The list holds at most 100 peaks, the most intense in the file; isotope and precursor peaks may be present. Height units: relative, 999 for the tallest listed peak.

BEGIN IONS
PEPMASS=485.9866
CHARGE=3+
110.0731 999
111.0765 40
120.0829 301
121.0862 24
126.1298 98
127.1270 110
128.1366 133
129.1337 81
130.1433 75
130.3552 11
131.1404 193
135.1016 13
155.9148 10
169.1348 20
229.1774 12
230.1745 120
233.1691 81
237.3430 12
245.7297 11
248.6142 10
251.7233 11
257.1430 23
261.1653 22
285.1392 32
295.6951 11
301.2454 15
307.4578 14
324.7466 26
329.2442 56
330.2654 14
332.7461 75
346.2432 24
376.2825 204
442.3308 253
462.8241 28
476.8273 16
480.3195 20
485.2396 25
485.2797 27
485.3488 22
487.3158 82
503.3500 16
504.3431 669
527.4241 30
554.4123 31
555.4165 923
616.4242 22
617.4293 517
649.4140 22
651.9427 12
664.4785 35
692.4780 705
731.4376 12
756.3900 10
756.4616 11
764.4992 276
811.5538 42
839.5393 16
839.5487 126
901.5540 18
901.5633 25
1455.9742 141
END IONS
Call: [+229.1629]-VLLHFIQK[+229.1629]
Assignment confidence: near certain
PTMs: a TMT 6/10/11-plex tag on the N-terminus and a TMT 6/10/11-plex tag on K8; Formula: C65[13C]8H120N14[15N]2O14; Intensity explained: 91%; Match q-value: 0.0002; Species: Mus musculus; Stretches of unproven order: none
Fragment assignments: 110.0731 [Imm-H], 111.0765 [Imm-H isotope], 120.0829 [Imm-F], 121.0862 [Imm-F isotope], 126.1298 [tag reporter], 127.1270 [tag reporter], 128.1366 [tag reporter], 129.1337 [tag reporter], 130.1433 [tag reporter], 131.1404 [tag reporter], 230.1745 [cleaved tag], 233.1691 [int FI-CO], 257.1430 [int HF-CO], 261.1653 [int FI], 285.1392 [int HF], 301.2454 [a1], 329.2442 [b1], 376.2825 [y1], 442.3308 [b2], 480.3195 [parent-NH3+++], 504.3431 [y2], 527.4241 [a3], 555.4165 [b3], 617.4293 [y3], 664.4785 [a4], 692.4780 [b4], 764.4992 [y4], 811.5538 [a5], 839.5487 [b5], 901.5540 [y5], 1455.9742 [parent]

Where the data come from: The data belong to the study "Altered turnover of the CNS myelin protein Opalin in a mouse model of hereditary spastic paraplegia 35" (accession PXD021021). Sample origin: Mus musculus. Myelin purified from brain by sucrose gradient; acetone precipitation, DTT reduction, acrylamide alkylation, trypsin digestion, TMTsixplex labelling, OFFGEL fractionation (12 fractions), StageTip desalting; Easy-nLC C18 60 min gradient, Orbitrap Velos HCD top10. The sample: material: brain myelin; mixed conditions: wild type and FA2H knockout at 6, 13 and 17 months. Enzymatic digestion was performed using trypsin. MS used: LTQ Orbitrap Velos. Fragment peaks have been charge-reduced to 1+ wherever their charge could be determined.